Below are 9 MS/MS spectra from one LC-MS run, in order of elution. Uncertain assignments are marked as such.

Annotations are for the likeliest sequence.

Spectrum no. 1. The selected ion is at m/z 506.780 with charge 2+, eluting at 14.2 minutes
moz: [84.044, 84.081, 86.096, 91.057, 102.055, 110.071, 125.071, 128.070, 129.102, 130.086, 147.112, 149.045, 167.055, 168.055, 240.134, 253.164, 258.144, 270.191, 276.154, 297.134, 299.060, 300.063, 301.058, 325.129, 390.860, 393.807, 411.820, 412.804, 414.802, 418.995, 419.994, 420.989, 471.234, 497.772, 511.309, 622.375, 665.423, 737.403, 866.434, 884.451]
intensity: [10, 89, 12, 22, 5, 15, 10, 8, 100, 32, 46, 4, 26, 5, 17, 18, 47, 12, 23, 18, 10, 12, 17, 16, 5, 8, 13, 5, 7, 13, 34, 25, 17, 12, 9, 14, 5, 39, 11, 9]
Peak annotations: 129.102 y1-18, 84.081 Imm-K-17, 258.144 y2-18, 147.112 y1, 737.403 b6, 130.086 y1-17, 276.154 y2, 253.164 b2-17, 110.071 Imm-H, 622.375 b5, 497.772 prec-18^2, 270.191 b2, 86.096 Imm-L/I, 84.044 Imm-E-18, 102.055 Imm-E
Peptide call: LRHSKDEK, 0.75

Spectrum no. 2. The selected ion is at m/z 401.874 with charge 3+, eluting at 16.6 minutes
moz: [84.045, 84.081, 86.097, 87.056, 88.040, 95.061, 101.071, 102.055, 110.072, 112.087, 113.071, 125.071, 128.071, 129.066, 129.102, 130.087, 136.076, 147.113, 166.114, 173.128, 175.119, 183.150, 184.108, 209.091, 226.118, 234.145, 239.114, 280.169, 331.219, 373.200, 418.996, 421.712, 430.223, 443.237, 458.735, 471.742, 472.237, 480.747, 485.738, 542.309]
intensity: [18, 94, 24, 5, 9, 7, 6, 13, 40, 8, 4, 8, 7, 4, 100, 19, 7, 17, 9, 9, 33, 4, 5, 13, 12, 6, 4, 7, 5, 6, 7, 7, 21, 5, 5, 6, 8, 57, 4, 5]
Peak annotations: 84.081 Imm-K-17, 480.747 y8^2, 175.119 y1, 430.223 y7^2, 84.045 Imm-E-18, 102.055 Imm-E, 226.118 b2-18, 88.040 a1, 166.114 y2^2, 112.087 Imm-R-17, 472.237 y8-17^2, 421.712 y7-17^2, 280.169 y4^2, 471.742 y8-18^2, 373.200 y6^2, 87.056 Imm-N, 443.237 y3-17, 542.309 y4-17, 331.219 y2
Peptide call: DKTNGEVERR, 0.95
Backbone bonds with an ion: 6 of 9; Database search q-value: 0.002; Order not fixed by the main ion series: D1-K2, G5-E6, V7-E8

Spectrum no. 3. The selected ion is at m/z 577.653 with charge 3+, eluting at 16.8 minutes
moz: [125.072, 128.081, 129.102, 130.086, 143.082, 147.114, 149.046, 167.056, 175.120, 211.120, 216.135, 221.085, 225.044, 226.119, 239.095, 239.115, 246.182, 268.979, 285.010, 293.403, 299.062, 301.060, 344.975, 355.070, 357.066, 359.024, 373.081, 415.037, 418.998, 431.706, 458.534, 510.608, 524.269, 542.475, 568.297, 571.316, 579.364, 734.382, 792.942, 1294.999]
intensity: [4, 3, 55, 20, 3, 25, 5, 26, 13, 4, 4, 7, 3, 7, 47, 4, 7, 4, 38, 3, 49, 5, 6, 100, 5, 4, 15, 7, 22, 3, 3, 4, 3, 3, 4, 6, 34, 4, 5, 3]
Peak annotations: none
Peptide call: unidentified

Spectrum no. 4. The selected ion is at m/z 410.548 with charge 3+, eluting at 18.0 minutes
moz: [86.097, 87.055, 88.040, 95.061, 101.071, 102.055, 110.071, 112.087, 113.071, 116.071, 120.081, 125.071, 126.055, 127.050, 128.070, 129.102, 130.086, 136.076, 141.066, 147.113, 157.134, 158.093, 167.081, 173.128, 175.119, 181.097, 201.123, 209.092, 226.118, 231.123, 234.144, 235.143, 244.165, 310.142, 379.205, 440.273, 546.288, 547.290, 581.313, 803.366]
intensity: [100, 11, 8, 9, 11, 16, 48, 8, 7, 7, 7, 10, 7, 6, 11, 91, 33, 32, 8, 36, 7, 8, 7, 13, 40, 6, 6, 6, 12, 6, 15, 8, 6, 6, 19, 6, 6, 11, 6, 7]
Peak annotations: none
Peptide call: not identified

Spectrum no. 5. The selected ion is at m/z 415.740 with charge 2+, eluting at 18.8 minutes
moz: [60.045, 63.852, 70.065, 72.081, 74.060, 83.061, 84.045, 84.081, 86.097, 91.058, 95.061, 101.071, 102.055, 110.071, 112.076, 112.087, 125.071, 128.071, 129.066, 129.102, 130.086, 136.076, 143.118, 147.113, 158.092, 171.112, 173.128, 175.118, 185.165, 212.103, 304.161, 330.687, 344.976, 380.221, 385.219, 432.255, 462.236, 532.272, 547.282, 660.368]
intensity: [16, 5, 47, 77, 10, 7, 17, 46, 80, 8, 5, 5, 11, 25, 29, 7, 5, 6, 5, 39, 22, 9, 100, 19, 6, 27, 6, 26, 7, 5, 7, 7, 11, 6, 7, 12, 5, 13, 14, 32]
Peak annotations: 143.118 a2, 86.097 Imm-L/I, 72.081 Imm-V, 84.081 Imm-K-17, 129.102 y1-18, 660.368 y5, 171.112 b2, 130.086 y1-17, 147.113 y1, 84.045 Imm-E-18, 547.282 y4, 432.255 y3, 102.055 Imm-E, 112.087 Imm-R-17, 330.687 y5^2, 385.219 LDR internal, 380.221 y6^2
Peptide call: AVLDREK, 0.90
Backbone bonds with an ion: 5 of 6; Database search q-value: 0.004; Order not fixed by the main ion series: R5-E6

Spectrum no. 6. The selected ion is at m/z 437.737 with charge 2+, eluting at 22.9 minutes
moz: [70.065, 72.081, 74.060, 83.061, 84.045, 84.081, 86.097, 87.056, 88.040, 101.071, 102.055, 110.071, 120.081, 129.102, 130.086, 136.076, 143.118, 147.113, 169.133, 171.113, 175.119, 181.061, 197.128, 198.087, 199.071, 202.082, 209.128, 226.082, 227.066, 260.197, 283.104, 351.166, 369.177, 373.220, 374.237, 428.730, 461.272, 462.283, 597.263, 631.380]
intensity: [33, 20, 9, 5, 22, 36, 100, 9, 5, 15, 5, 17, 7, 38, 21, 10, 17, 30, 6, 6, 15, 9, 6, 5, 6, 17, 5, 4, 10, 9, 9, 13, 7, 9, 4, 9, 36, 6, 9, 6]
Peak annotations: 86.097 Imm-L/I, 129.102 y1-18, 84.081 Imm-K-17, 461.272 y4, 147.113 y1, 84.045 Imm-Q-17, 130.086 y1-17, 143.118 GI-28 internal, 202.082 SN internal, 101.071 a1, 227.066 b2-17, 428.730 prec-18^2, 260.197 y2, 87.056 Imm-N, 283.104 b3-18, 597.263 b6-18, 171.113 GI internal, 631.380 y6, 88.040 Imm-D, 374.237 y3, 226.082 b2-18
Peptide call: QDGISNIK, 0.90
Backbone bonds with an ion: 5 of 7; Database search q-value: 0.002; Order not fixed by the main ion series: Q1-D2, G3-I4

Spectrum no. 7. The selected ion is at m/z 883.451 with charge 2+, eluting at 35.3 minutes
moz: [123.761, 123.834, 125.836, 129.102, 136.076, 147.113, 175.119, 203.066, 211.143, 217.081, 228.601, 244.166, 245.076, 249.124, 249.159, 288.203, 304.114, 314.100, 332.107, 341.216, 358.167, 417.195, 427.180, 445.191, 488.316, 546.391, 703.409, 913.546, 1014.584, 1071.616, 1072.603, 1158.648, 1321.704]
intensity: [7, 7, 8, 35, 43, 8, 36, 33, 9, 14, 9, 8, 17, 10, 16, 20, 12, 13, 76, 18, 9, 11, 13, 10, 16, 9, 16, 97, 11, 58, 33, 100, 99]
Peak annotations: none
Peptide call: not identified

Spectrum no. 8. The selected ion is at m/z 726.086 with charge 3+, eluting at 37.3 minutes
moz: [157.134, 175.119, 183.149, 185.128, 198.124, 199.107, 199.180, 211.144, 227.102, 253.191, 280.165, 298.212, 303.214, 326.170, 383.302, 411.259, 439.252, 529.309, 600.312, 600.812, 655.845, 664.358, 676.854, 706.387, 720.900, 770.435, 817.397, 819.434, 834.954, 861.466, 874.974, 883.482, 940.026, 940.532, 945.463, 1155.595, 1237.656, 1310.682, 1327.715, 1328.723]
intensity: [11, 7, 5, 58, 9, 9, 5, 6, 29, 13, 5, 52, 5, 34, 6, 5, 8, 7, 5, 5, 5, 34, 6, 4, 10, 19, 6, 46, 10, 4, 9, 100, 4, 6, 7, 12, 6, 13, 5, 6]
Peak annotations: 883.482 y15^2, 185.128 b2, 298.212 b3, 326.170 PEV internal, 664.358 y11^2, 227.102 PE internal, 770.435 y13^2, 1310.682 y11-17, 157.134 a2, 720.900 y12^2, 834.954 y14^2, 874.974 y15-17^2, 199.107 PT internal, 439.252 LPEV internal, 529.309 y4, 1328.723 y11 isotope, 940.532 y16^2 isotope, 211.144 LP internal, 1327.715 y11, 655.845 y11-17^2, 303.214 y2, 183.149 LP-28 internal, 411.259 VIPT internal, 940.026 y16^2
Peptide call: LALLPEVIPTPAFREPERK, 0.99
Backbone bonds with an ion: 9 of 18; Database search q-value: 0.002; Order not fixed by the main ion series: L1-A2, P9-E15, P16-E17, R18-K19

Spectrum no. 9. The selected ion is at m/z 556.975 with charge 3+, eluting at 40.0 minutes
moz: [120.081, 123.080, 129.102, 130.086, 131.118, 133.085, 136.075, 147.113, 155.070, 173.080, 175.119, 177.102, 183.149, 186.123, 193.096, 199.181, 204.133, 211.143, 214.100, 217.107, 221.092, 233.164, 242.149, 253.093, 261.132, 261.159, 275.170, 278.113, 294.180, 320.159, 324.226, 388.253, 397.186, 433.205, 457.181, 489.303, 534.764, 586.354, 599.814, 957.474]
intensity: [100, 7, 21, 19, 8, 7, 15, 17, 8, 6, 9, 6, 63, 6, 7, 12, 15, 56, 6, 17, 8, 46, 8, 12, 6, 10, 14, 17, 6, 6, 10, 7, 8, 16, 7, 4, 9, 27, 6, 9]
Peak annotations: none
Peptide call: no confident match

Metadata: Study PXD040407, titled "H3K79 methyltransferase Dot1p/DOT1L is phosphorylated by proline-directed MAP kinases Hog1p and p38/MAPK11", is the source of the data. This sample is of Saccharomyces cerevisiae origin. The study maps sites on the H3K79 methyltransferase Dot1p that are phosphorylated by the MAP kinase Hog1p, using in vitro kinase assays with dead-kinase controls (Hog1p-K52R, Hog1p-D144A) to rule out co-purified kinases. This entry holds one run: Dot1p purified from a yeast hog1 slt2 double-knockout strain. Peptides analysed by nano-LC-MS/MS with HCD on an Orbitrap (Q Exactive). Conditions of this sample: material: purified Dot1p protein (gel band). The peptides come from proteins digested with trypsin. Instrument for these spectra: Q Exactive HF.